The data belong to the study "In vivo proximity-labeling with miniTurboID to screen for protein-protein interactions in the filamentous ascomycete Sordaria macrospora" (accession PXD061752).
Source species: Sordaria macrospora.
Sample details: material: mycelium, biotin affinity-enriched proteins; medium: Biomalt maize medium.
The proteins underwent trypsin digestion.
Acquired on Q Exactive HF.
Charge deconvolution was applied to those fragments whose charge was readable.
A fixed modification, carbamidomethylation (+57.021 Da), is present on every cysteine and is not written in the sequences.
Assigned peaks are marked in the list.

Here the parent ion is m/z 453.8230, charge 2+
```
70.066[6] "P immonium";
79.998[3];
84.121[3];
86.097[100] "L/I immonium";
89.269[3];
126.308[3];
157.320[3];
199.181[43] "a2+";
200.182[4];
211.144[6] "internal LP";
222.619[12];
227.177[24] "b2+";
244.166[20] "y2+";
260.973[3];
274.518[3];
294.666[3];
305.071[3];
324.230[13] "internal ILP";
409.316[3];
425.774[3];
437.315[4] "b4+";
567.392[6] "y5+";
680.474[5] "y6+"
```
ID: LILPLLPK
Confidence: probable, 95%
Mods: none
Mass error: +0.1 ppm
From protein: NADH:quinone oxidoreductase/Mrp antiporter transmembrane domain-containing protein (SMACR_12681, A0A8S8ZH52)
Position in protein: 77-84
Organism: Sordaria macrospora
Measured neutral mass: 905.631 Da